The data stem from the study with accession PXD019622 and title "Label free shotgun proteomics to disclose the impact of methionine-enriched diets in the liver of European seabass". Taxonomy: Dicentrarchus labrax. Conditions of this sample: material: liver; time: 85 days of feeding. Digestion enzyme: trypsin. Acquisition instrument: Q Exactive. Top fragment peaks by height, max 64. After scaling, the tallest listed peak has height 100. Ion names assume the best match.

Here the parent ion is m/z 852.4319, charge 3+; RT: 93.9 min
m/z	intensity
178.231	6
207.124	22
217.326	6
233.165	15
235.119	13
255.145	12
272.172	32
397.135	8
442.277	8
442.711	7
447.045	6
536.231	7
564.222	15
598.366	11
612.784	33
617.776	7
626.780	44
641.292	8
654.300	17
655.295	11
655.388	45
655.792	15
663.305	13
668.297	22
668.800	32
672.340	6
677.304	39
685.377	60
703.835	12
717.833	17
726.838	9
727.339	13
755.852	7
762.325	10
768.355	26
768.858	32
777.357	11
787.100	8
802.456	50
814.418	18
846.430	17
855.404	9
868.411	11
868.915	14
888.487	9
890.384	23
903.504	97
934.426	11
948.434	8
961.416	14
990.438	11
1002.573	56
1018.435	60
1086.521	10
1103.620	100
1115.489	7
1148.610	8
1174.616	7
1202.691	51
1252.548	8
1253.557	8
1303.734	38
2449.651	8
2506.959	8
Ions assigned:
m/z 207.124: internal PH-CO
m/z 235.119: internal PH
m/z 255.145: y2-NH3+
m/z 272.172: y2+
m/z 442.277: y4+
m/z 536.231: a4+
m/z 564.222: b4+
m/z 598.366: y6+
m/z 617.776: b11-H2O++
m/z 626.780: b11++
m/z 655.388: y7+
m/z 668.297: b12-H2O++
m/z 668.800: b12-H2O++ 13C
m/z 677.304: b12++
m/z 717.833: b13-H2O++
m/z 726.838: b13++
m/z 727.339: b13++ 13C
m/z 762.325: b6+
m/z 768.355: b14-H2O++
m/z 768.858: b14-H2O++ 13C
m/z 777.357: b14++
m/z 802.456: y8+
m/z 846.430: precursor-H2O+++
m/z 868.411: b16-H2O++
m/z 868.915: b16-NH3++
m/z 888.487: y18-H2O++
m/z 890.384: b7+
m/z 903.504: y9+
m/z 961.416: b8+
m/z 1002.573: y10+
m/z 1018.435: b9+
m/z 1103.620: y11+
m/z 1115.489: b10+
m/z 1202.691: y12+
m/z 1252.548: b11+
m/z 1253.557: b11+ 13C
m/z 1303.734: y13+
Rank 1: C(pyrocam)TYRPTQAGPHTVTVTFGGVGIPR
Reliability: 0.70